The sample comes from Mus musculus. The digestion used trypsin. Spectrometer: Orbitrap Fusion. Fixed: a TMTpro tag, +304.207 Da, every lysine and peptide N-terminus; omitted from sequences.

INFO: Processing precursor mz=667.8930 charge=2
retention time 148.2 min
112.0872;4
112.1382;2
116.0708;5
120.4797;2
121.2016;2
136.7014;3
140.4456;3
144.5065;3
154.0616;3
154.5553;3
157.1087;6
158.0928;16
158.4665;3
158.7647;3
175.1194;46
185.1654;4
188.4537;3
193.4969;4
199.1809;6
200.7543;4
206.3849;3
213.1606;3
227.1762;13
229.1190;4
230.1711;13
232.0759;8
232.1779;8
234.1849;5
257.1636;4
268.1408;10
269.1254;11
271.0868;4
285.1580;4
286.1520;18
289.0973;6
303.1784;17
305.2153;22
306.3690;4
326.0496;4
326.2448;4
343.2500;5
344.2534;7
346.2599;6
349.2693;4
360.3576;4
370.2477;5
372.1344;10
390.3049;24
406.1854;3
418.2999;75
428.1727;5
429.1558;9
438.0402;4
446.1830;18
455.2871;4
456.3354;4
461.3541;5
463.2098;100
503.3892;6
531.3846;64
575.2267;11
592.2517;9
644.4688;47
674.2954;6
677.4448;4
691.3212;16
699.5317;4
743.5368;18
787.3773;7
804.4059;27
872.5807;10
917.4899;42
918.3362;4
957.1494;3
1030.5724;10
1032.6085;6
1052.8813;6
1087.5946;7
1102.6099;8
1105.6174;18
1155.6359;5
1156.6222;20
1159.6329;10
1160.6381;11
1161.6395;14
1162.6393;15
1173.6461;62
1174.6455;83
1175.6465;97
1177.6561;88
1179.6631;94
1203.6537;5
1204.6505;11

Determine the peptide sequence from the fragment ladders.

For the precursor at m/z 667.8930 in charge state 2+, the neutral mass is 1333.771 Da.

Reading from the C-terminal end, the y series starts at water plus a proton (19.018):
y1 175.1194: +156.1016 = R
y2 303.1784: +128.0590 = Q
y3 406.1854: +103.0070 = C
y4 463.2098: +57.0244 = G
y5 592.2517: +129.0419 = E
y6 691.3212: +99.0695 = V
y7 804.4059: +113.0847 = L/I
y8 917.4899: +113.0840 = L/I
Interval from the last y ion to the full peptide (MH+): 417.29 = L/I with the terminal +304.21

Starting from a proton (1.007), the b series reads from the N-terminus:
b1 418.2999: +417.2926 = L/I with the terminal +304.21
b2 531.3846: +113.0847 = L/I
b3 644.4688: +113.0842 = L/I
b4 743.5368: +99.0680 = V
b5 872.5807: +129.0439 = E
b7 1032.6085: +160.0278 = a gap that fits C + G (order open)
What remains between the final b ion and the whole peptide (MH+, less water)? 284.16 = a gap that fits Q + R (order open)

The spectrum is assigned to LIIVEGCQR, calculated mass 1333.771 Da. Telling L from I takes more than these masses.

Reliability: confident
Peak labels: 112.0872 is R-NH3 immonium, 157.1087 is y1-H2O, 158.0928 is y1-NH3, 175.1194 is y1, 185.1654 is internal IV-CO, 199.1809 is internal II-CO, 213.1606 is internal IV, 227.1762 is internal II, 229.1190 is internal VE, 232.0759 is internal CQ, 286.1520 is y2-NH3, 289.0973 is internal GCQ, 303.1784 is y2, 305.2153 is whole tag, 326.2448 is internal IIV, 390.3049 is a1, 406.1854 is y3, 418.2999 is b1, 446.1830 is y4-NH3, 455.2871 is internal IIVE, 463.2098 is y4, 503.3892 is a2, 531.3846 is b2, 575.2267 is y5-NH3, 592.2517 is y5, 644.4688 is b3, 674.2954 is y6-NH3, 691.3212 is y6, 743.5368 is b4, 787.3773 is y7-NH3, 804.4059 is y7, 872.5807 is b5, 917.4899 is y8, 1032.6085 is b7